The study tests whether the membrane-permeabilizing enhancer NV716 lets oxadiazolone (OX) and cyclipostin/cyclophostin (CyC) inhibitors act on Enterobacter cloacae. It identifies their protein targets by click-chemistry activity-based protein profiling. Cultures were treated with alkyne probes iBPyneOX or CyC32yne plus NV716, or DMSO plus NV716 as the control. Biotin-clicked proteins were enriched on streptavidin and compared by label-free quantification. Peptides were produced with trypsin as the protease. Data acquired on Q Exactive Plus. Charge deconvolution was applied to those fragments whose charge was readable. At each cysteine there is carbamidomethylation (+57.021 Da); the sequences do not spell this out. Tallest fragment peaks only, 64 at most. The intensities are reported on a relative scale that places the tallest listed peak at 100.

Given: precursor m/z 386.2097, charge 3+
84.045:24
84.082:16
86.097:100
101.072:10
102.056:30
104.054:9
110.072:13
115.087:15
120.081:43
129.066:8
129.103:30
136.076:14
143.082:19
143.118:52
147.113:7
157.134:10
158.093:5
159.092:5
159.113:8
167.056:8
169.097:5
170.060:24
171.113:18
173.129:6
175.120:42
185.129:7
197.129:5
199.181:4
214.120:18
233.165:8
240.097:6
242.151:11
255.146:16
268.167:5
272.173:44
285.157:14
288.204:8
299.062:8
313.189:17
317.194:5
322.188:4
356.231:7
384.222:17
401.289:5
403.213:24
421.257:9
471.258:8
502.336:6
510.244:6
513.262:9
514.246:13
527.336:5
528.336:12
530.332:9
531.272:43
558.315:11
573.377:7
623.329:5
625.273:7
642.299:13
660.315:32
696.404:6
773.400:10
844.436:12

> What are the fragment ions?
  175.120 y1 +R
  272.173 y2 +P
  403.213 y3 +M
  531.272 y4 +Q
  660.315 y5 +E
  773.400 y6 +L
  844.436 y7 +A
  171.113 b2 +AV
  242.151 b3 +A
  313.189 b4 +A
  384.222 b5 +A
  158.093 y1-NH3
  255.146 y2-NH3
  513.262 y4-H2O
  514.246 y4-NH3
  642.299 y5-H2O
  143.118 a2
  356.231 a5
  115.087 AA-CO internal
  143.082 AA internal
  157.134 AL-CO internal
  185.129 AL internal
  214.120 AAA internal
  84.045 E-H2O immonium
  86.097 L/I immonium
  101.072 Q immonium
  102.056 E immonium
  104.054 M immonium

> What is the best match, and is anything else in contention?
  AVAAALEQMPR | very strong, 99%